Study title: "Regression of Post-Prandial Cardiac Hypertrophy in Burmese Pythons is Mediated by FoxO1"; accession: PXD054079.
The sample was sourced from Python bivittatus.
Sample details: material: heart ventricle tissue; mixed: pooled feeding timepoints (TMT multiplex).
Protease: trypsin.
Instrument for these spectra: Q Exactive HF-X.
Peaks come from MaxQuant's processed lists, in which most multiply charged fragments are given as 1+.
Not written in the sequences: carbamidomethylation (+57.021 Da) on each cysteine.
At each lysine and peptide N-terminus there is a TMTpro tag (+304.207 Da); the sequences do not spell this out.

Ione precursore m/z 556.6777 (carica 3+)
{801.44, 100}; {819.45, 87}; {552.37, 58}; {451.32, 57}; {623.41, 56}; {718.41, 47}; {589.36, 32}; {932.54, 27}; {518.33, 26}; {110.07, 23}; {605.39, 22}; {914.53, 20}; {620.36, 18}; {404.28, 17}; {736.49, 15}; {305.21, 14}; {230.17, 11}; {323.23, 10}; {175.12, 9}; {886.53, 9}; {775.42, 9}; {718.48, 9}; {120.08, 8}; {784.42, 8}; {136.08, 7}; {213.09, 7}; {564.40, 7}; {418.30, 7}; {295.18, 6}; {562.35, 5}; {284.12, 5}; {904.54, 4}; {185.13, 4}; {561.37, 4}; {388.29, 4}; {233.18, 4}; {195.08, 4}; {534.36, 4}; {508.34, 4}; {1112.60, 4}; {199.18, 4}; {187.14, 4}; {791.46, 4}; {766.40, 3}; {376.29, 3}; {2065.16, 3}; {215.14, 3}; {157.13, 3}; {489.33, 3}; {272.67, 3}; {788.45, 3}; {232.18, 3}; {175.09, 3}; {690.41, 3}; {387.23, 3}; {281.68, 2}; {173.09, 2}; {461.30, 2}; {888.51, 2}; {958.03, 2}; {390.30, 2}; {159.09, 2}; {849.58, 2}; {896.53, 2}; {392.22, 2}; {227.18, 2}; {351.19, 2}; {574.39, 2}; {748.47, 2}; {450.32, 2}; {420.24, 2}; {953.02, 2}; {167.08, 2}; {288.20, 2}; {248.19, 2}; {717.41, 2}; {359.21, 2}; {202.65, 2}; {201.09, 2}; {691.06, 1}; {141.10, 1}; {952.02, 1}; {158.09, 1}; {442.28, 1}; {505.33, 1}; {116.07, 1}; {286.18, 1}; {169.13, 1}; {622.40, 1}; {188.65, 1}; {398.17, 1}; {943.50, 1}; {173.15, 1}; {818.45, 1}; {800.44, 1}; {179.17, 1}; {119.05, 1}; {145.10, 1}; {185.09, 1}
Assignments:
b5-H2O+: 801.44
b5+: 819.45
y2+: 552.37
y1+: 451.32
y3+: 623.41
b4+: 718.41
b3+: 589.36
b6+: 932.54
b2+: 518.33
y3-H2O+: 605.39
b6-H2O+: 914.53
b1+: 404.28
y4+: 736.49
whole tag: 305.21
y4-H2O+: 718.48
a6+: 904.54
internal-IA: 185.13
a3+: 561.37
y2-H2O+: 534.36
internal-LI-CO: 199.18
internal-TL-CO: 187.14
a5+: 791.46
a1+: 376.29
internal-TL: 215.14
internal-IA-CO: 157.13
a4+: 690.41
internal-AT: 173.09
y5+: 849.58
internal-LI: 227.18
internal-AE: 201.09
internal-IAT: 286.18
internal-AT-CO: 145.10
Candidate: VNAETLIATK (0.99)
Molecular formula: C62[13C]14H132N14[15N]4O22
Theoretical neutral mass: 1667.0115 Da
Matched intensity: 72%
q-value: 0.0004
Protein: Titin (TTN, A0A9F5I8Y1)
Residues: 27596-27605
Measured neutral mass: 1667.011 Da